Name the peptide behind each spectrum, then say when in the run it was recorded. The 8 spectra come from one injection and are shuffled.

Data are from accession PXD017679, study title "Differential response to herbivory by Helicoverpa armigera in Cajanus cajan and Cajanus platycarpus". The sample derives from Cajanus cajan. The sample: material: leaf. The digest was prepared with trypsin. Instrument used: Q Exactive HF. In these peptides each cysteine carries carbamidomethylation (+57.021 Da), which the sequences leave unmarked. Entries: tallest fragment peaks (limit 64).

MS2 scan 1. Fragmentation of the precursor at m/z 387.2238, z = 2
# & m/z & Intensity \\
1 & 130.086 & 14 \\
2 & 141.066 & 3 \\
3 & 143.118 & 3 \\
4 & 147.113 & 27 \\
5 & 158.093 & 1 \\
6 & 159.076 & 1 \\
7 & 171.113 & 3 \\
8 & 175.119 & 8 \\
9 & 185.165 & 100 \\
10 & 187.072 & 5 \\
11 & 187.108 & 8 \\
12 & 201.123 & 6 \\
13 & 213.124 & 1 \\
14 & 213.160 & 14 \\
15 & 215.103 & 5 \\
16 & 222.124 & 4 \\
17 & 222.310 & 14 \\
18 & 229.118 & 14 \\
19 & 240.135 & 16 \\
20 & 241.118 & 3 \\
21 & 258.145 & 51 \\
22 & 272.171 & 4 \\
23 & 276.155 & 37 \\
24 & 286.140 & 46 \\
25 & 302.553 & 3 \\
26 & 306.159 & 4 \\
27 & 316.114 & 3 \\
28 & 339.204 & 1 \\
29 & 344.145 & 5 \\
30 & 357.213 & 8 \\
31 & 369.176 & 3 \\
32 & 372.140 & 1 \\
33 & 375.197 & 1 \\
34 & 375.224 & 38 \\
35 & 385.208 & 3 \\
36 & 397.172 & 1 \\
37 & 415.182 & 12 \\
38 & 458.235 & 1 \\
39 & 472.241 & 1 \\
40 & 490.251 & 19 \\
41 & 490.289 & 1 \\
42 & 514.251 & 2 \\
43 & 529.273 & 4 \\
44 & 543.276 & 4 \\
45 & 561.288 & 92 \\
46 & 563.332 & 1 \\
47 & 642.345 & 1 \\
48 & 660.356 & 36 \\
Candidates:
1. LVADVEK: almost certain, 99%
Fragment matches:
y1-NH3: 130.086
int(VA-CO): 143.118
y1: 147.113
int(AD-CO): 159.076
int(VA): 171.113
a2: 185.165
int(AD): 187.072
int(DV-CO): 187.108
int(VE-CO): 201.123
b2: 213.160
int(DV): 215.103
int(VE): 229.118
y2-H2O: 258.145
y2: 276.155
int(VAD): 286.140
int(DVE): 344.145
y3-H2O: 357.213
y3: 375.224
int(VADV): 385.208
int(ADVE): 415.182
y4-H2O: 472.241
y4: 490.251
y5-H2O: 543.276
y5: 561.288
y6-H2O: 642.345
y6: 660.356
tR = 30.9 min

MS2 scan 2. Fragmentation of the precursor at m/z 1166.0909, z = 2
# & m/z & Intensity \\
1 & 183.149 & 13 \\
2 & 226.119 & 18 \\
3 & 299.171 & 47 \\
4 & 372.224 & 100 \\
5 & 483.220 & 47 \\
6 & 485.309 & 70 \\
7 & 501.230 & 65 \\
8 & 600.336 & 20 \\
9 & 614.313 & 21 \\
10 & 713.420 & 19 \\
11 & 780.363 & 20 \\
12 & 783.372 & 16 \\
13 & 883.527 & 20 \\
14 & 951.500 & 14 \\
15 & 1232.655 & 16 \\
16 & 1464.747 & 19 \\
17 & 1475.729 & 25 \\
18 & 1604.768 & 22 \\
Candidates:
1. SDLGGAIIEGADFSDAVLDLPQK: almost certain, 99%
Fragment matches:
int(PQ): 226.119
int(LGGA): 299.171
y3: 372.224
b6-H2O: 483.220
y4: 485.309
b6: 501.230
y5: 600.336
b7: 614.313
y6: 713.420
y8: 883.527
y18 2+: 951.500
y11: 1232.655
y14: 1475.729
y15: 1604.768
tR = 107.9 min

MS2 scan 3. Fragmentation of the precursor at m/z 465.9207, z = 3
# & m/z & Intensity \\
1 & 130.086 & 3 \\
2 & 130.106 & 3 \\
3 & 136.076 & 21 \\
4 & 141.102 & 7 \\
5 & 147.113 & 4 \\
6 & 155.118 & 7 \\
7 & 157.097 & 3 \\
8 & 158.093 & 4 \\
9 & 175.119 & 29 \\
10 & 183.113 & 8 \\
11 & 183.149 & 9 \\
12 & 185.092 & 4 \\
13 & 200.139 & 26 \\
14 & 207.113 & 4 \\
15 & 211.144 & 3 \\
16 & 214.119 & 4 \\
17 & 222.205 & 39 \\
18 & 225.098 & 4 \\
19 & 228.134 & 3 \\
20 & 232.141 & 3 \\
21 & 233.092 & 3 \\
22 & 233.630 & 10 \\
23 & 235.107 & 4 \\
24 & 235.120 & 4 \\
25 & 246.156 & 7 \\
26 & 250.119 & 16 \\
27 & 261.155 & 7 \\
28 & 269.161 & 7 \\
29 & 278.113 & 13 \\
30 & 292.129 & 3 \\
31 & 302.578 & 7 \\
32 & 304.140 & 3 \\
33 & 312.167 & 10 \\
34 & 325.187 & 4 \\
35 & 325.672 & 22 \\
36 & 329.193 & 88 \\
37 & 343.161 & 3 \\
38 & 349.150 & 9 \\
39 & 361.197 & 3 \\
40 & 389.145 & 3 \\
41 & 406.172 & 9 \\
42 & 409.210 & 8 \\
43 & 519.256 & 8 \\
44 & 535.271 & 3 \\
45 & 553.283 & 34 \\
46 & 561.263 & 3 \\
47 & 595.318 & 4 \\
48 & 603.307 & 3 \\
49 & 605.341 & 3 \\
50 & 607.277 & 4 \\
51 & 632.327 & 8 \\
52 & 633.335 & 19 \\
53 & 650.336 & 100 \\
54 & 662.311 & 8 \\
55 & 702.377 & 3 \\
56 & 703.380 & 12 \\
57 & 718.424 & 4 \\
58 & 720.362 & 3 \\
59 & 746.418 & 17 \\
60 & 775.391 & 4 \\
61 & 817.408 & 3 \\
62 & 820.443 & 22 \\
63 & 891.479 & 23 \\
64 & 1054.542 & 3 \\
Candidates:
1. KVNYAGLPSHPGR: almost certain, 99%
Fragment matches:
immonium Y: 136.076
int(PS-CO): 157.097
y1-NH3: 158.093
y1: 175.119
int(PS): 185.092
int(YA-CO): 207.113
b2-NH3: 211.144
int(VN): 214.119
int(SH): 225.098
y2: 232.141
y4 2+: 233.630
int(YA): 235.107
int(HP): 235.120
int(NY-CO): 250.119
int(NY): 278.113
int(YAG): 292.129
y3-NH3: 312.167
b3-NH3: 325.187
y6 2+: 325.672
y3: 329.193
int(NYA): 349.150
int(NYAG): 406.172
y5-H2O: 535.271
y5: 553.283
a6: 605.341
y6-H2O: 632.327
b6: 633.335
y6: 650.336
a7: 718.424
b7: 746.418
y8: 820.443
y9: 891.479
y10: 1054.542
tR = 35.5 min

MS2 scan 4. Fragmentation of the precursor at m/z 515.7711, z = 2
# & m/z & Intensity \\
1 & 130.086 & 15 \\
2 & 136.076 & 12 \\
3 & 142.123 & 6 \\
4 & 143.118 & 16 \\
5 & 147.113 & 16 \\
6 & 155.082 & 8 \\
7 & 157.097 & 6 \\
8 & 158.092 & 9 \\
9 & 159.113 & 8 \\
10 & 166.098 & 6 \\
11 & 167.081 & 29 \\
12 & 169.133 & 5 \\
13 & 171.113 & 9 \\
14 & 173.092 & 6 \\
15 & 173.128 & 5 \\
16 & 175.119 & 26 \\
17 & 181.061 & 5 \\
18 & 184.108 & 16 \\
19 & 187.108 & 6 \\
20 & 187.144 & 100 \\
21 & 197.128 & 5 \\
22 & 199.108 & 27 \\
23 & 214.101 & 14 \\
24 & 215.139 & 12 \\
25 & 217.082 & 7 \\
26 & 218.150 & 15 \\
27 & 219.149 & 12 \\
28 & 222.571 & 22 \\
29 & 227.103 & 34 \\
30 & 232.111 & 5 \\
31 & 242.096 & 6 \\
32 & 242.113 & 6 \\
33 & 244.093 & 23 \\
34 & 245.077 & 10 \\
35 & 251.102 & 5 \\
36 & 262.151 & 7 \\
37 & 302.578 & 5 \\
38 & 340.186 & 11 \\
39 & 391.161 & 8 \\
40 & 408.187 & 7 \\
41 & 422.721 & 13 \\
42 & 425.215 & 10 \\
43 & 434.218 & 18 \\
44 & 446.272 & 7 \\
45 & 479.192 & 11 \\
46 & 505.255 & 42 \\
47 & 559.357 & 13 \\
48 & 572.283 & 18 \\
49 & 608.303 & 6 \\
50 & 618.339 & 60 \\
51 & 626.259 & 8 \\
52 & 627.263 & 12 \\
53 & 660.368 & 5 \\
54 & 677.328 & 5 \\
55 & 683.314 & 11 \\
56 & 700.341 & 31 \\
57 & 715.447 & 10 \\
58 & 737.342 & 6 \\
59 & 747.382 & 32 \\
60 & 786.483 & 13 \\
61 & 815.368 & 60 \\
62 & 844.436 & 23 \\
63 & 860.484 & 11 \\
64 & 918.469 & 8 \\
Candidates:
1. VSPELAAMGR: almost certain, 99%
Fragment matches:
y1-NH3: 158.092
a2: 159.113
y1: 175.119
b2: 187.108
int(PEL): 340.186
y8 2+: 422.721
y4: 434.218
y5: 505.255
y6: 618.339
y7: 747.382
y8: 844.436
Another precursor seems to contribute: TLDQFYSR, 2+, precursor 515.25. Ions: b2 215.139, y2 262.151, y3 425.215, y4 572.283, y5 700.341, y6 815.368
tR = 50.6 min

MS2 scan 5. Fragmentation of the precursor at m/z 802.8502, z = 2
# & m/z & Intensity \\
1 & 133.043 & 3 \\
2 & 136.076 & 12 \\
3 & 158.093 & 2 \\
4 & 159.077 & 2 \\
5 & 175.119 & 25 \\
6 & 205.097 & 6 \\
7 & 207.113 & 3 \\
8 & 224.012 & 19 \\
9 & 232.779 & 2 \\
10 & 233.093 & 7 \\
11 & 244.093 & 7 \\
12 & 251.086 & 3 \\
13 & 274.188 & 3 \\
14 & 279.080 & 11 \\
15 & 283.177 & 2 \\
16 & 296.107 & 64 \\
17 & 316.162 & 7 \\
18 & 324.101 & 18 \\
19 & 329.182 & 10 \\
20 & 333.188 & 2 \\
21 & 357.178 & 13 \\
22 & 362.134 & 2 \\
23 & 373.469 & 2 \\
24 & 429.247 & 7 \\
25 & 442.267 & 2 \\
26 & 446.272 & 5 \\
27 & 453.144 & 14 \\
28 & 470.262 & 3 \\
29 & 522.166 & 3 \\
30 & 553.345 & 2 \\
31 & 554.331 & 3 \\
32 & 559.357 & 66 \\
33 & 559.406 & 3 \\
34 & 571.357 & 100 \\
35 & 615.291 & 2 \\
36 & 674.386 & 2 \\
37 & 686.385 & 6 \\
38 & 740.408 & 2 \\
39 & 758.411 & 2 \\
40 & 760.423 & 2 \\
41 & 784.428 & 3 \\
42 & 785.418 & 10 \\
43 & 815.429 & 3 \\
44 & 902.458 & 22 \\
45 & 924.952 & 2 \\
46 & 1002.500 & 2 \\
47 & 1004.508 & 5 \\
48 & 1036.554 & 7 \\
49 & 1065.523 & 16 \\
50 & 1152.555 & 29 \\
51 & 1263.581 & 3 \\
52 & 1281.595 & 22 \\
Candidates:
1. CYESYSEDPSIVR: almost certain, 99%
Fragment matches:
a1: 133.043
immonium Y: 136.076
y1-NH3: 158.093
y1: 175.119
y2: 274.188
a2: 296.107
b2: 324.101
b3: 453.144
b4-H2O: 522.166
y5-H2O: 553.345
y5-NH3: 554.331
y5: 571.357
y6: 686.385
y7: 815.429
y8: 902.458
y9: 1065.523
y10: 1152.555
y11-H2O: 1263.581
y11: 1281.595
tR = 52.2 min

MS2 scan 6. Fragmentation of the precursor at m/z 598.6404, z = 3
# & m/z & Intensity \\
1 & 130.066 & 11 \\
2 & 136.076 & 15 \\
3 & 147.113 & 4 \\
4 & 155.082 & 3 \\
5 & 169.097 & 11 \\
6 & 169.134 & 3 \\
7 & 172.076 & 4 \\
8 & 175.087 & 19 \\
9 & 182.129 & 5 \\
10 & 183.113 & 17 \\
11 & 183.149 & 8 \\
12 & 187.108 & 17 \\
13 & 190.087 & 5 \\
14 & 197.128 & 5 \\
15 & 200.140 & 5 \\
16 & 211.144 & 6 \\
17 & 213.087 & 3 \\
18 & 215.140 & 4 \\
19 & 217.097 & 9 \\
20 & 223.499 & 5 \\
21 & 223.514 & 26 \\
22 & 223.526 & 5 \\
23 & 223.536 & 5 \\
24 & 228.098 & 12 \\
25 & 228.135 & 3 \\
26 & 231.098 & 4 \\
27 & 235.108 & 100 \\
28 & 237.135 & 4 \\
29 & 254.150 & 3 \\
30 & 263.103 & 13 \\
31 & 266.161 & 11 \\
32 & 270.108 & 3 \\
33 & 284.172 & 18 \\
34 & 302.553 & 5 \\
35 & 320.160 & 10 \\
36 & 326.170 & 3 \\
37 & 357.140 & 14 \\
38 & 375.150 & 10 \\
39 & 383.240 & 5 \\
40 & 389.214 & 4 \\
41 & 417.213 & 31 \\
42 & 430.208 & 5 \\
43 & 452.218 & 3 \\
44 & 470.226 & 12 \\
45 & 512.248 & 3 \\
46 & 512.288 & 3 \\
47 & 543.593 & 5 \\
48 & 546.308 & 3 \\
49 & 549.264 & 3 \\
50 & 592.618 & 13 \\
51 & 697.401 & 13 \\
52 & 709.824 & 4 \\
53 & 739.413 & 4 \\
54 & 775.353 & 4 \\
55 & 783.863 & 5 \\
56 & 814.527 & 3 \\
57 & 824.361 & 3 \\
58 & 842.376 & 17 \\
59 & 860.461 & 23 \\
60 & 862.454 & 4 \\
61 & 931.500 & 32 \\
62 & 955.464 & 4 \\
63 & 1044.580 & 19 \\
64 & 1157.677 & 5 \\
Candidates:
1. DFSGTEILAYVSQVHK: almost certain, 99%
Fragment matches:
immonium Y: 136.076
y1: 147.113
a2: 235.108
b2: 263.103
y2-H2O: 266.161
y2: 284.172
int(SGTE): 375.150
y3: 383.240
y6: 697.401
y7: 860.461
y8: 931.500
y9: 1044.580
y10: 1157.677
tR = 96.0 min

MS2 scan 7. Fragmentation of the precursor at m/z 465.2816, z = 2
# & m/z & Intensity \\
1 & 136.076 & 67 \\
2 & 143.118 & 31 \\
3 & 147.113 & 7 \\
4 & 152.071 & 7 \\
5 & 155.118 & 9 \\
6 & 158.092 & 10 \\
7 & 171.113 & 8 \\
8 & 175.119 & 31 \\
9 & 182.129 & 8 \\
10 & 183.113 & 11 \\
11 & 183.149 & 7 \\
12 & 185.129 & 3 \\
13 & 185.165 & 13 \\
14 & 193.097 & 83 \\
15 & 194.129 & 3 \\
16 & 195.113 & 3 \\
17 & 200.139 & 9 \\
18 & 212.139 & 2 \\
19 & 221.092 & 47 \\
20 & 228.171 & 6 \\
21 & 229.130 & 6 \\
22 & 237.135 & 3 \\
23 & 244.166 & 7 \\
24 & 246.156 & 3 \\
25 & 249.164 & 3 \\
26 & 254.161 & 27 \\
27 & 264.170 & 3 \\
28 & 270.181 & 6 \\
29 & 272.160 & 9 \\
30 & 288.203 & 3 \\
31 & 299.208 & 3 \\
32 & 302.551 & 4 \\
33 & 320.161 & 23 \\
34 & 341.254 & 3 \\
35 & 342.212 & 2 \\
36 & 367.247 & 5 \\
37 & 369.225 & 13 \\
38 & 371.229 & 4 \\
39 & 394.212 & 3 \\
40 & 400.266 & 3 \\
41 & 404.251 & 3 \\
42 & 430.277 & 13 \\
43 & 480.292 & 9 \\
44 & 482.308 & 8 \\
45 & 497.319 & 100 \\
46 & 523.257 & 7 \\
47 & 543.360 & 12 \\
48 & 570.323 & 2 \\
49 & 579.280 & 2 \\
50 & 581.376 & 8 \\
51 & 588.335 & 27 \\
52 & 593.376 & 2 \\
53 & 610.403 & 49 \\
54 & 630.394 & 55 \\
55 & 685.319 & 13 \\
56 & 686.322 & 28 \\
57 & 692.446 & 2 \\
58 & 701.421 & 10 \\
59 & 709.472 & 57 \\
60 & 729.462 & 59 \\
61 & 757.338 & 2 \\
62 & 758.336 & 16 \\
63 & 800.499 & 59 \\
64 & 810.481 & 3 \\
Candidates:
1. GYVLPRPK: almost certain, 99%
Fragment matches:
immonium Y: 136.076
y1: 147.113
a2: 193.097
b2: 221.092
y2: 244.166
y4 2+: 249.164
int(PR): 254.161
b3: 320.161
int(LPR): 367.247
y3: 400.266
y4-NH3: 480.292
y4: 497.319
y5-NH3: 593.376
y5: 610.403
y6-NH3: 692.446
y6: 709.472
Another precursor seems to contribute: KAVSLAIAR, 2+, precursor 464.80. Ions: y1 175.119, b2 200.139, y2 246.156, b3 299.208, y4 430.277, y5 543.360, y6 630.394, y7 729.462, y8 800.499
tR = 40.6 min

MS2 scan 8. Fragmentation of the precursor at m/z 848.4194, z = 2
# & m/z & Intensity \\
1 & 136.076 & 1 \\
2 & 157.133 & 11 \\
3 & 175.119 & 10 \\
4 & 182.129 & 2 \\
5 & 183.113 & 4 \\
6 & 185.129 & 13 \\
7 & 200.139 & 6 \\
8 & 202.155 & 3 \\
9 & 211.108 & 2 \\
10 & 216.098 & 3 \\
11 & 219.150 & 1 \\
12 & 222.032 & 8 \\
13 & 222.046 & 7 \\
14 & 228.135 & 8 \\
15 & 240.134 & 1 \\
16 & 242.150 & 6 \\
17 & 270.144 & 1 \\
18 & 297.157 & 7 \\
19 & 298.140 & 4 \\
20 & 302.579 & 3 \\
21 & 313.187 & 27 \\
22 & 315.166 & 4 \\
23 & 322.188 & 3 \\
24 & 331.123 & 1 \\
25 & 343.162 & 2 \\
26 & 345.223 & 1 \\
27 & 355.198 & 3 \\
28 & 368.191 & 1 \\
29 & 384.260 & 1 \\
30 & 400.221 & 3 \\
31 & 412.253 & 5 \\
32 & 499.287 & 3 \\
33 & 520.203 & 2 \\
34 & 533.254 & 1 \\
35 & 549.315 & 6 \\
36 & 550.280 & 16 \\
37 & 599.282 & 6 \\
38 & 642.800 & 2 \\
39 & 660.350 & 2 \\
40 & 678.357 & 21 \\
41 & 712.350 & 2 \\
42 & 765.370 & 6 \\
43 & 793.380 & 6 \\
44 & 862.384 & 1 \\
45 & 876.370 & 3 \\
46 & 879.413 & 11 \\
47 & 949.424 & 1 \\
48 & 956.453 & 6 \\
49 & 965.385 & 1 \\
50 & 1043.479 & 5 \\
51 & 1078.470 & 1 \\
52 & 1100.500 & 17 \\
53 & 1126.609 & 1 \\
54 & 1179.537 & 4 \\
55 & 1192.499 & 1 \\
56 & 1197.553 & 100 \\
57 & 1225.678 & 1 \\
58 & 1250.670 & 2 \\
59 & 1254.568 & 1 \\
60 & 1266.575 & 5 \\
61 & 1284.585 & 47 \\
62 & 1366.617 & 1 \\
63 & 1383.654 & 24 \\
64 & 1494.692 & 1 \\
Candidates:
1. ALQVSPGSYDEQVFR: almost certain, 99%
Fragment matches:
immonium Y: 136.076
a2: 157.133
y1: 175.119
b2: 185.129
int(QV-CO): 200.139
int(QV): 228.135
int(LQ): 242.150
int(QVS-H2O): 297.157
b3: 313.187
int(QVS): 315.166
y2: 322.188
a4: 384.260
b4: 412.253
b5: 499.287
int(PGSYD): 520.203
y4: 549.315
y10 2+: 599.282
y11 2+: 642.800
y5-H2O: 660.350
y5: 678.357
y6: 793.380
y7: 956.453
y8: 1043.479
y9: 1100.500
y10-H2O: 1179.537
y10: 1197.553
y11-H2O: 1266.575
y11: 1284.585
y12-NH3: 1366.617
y12: 1383.654
y13-NH3: 1494.692
tR = 69.9 min